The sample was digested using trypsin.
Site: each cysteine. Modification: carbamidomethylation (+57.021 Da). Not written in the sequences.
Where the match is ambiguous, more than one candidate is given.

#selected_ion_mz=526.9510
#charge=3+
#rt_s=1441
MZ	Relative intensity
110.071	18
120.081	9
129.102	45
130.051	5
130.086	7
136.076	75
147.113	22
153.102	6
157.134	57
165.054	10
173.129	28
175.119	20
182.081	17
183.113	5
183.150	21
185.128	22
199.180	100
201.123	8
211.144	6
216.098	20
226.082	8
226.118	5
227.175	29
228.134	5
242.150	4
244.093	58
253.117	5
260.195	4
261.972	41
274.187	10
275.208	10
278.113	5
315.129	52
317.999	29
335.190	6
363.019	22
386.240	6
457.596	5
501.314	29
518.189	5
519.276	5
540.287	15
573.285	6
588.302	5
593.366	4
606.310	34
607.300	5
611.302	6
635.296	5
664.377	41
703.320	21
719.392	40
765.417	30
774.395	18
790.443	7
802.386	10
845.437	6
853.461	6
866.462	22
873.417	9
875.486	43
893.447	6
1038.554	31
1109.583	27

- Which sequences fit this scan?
  LINEAYGVLSDEKK
Certainty: 99%

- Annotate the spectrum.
  * 199.180 = a_2
* 136.076 = imm Y
* 315.129 = internal-NEA
* 129.102 = y_1-H2O
* 875.486 = y_8
* 719.392 = y_6
* 606.310 = y_5
* 1038.554 = y_9
* 227.175 = b_2
* 1109.583 = y_10
* 147.113 = y_1
* 275.208 = y_2
* 130.086 = y_1-NH3
* 386.240 = y_3-H2O
* 611.302 = y_11-NH3²⁺
* 588.302 = y_5-H2O
* 519.276 = y_4

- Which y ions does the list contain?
  y1, y2, y4, y5, y6, y8, y9 and y10.

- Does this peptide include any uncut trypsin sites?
  1 left uncut: after K13.

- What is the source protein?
  Chaperone protein DnaJ (dnaJ, O25890, Helicobacter pylori), residues 48 to 61.

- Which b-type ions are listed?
  b2.